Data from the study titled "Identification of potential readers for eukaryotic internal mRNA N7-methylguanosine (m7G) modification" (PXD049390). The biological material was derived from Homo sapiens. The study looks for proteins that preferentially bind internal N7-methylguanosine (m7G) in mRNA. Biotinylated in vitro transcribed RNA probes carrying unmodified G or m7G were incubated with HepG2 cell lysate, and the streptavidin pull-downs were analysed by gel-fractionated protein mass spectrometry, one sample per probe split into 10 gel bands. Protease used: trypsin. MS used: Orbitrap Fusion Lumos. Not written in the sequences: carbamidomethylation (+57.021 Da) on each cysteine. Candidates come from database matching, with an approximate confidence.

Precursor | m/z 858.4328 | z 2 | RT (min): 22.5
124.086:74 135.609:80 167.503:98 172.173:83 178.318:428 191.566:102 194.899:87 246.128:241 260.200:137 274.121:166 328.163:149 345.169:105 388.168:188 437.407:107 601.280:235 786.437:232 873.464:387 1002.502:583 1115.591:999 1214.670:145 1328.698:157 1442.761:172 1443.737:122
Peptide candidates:
1. CLNNVIESPGLNVMR, 0.99
Modified residues: only the fixed ones; Theoretical neutral mass: 1714.8495 Da; Matched intensity: 72%; Backbone bonds with an ion: 7 of 14; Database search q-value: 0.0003; Protein: Band 4.1-like protein 5 (EPB41L5, Q9HCM4); Measured neutral mass: 1714.851 Da; Residues the ladder does not order: C1-L2, P9-R15
What each peak is:
ion	m/z
y7	786.437
y8	873.464
y9	1002.502
y10	1115.591
y11	1214.670
y12	1328.698
y13	1442.761
b2	274.121
b3	388.168
b5	601.280
a2	246.128
NNV internal	328.163